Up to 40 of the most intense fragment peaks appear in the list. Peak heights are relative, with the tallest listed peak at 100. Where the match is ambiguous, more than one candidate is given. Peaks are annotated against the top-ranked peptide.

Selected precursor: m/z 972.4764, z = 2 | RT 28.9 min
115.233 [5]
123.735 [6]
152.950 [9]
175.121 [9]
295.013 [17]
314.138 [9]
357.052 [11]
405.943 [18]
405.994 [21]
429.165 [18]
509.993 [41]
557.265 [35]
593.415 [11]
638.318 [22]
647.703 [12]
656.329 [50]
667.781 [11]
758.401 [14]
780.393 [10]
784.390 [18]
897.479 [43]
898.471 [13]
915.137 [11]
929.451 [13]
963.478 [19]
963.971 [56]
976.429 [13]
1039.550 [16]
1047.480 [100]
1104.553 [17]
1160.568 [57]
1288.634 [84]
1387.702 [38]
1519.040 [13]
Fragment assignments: y1 at 175.121, y8 at 976.429, y9 at 1047.480, y10 at 1160.568, y11 at 1288.634, y12 at 1387.702, y13++ at 758.401, b3 at 314.138, b4 at 429.165, b5 at 557.265, b6 at 656.329, b7 at 784.390, b8 at 897.479, b10 at 1039.550, b6-H2O at 638.318, precursor-H2O++ at 963.478, precursor-NH3++ at 963.971
Shortlist:
#1 SPEDKVQIAANEETQER - very strong, 99%
Mods: none | Chemical formula: C79H130N24O33 | Precursor mass error: +7.7 ppm | Explained intensity: 72% | Protein match: Nuclear autoantigenic sperm protein (NASP, P49321) | Location: 451-467 | Protein's organism: Homo sapiens | Order not shown by the fragments: S1-E3, N11-E16

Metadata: The sample originates from Homo sapiens. Digested with trypsin. Fragmentation technique: HCD.